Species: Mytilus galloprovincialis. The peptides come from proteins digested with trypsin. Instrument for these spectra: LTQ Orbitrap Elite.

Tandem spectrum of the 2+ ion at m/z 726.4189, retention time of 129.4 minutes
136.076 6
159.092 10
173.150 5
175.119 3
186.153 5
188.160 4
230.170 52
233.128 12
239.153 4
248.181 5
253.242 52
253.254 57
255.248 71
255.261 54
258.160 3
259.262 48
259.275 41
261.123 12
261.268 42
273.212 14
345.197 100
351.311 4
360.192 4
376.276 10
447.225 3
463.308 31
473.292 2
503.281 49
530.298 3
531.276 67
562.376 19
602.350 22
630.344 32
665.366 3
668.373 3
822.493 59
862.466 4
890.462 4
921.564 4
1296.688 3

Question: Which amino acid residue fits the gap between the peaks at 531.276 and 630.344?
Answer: Here the gap is 99.068, a match for valine (V) with its residue mass of 99.068.

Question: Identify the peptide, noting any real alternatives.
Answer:
1) [TMT6plex]-DWVPYVSK[TMT6plex] [confident, 98%]

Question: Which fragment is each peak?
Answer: imm Y = 136.08; imm W = 159.09; intact tag = 230.17; PY-CO internal = 233.13; PY internal = 261.12; b1 = 345.20; VPY internal = 360.19; y1 = 376.28; PYVS internal = 447.23; y2 = 463.31; a2 = 503.28; b2 = 531.28; y3 = 562.38; a3 = 602.35; b3 = 630.34; y5 = 822.49; a5 = 862.47; b5 = 890.46; y6 = 921.56

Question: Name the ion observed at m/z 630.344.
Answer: Peak m/z 630.344 -> b3: the first 3 residues (DWV), charge 1+.

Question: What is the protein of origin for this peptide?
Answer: Enoyl reductase (ER) domain-containing protein (MGAL_10B037349, A0A8B6CCE9), residues 345 to 352.